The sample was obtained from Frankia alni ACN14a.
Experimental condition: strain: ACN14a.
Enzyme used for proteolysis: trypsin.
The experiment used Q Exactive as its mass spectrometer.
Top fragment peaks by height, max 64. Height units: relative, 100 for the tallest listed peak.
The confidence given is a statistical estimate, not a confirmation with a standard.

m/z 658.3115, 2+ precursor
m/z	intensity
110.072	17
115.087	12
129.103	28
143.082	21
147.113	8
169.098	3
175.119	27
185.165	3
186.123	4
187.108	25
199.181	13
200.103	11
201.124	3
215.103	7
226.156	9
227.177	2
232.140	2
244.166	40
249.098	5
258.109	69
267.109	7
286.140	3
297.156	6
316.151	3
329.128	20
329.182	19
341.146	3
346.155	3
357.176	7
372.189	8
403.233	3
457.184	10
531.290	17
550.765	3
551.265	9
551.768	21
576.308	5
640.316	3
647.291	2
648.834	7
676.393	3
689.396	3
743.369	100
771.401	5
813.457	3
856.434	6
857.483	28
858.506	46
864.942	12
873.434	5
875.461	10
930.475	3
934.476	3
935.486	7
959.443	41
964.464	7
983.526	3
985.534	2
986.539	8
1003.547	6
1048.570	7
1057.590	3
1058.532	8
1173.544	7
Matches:
1) AADVTDPDQVER	0.99
Matched intensity: 43%
Backbone bonds with an ion: 7 of 11
Source protein: 3-oxacyl-ACP reductase (FRAAL0883, Q0RSB4)
Organism: Frankia alni
Peptide ends: one end was not made by the enzyme
Residues whose order the peaks leave open: T5-D6, P7-D8, V10-E11
Peak identities:
mz,ion
743.369,y6+
258.109,b3+
959.443,y8+
175.119,y1+
143.082,b2+
329.182,a4+
531.290,y4+
115.087,a2+
372.189,y6++
1173.544,y10+
357.176,b4+
316.151,int. DVT
286.140,int. ADV
403.233,y3+
341.146,int. PDQ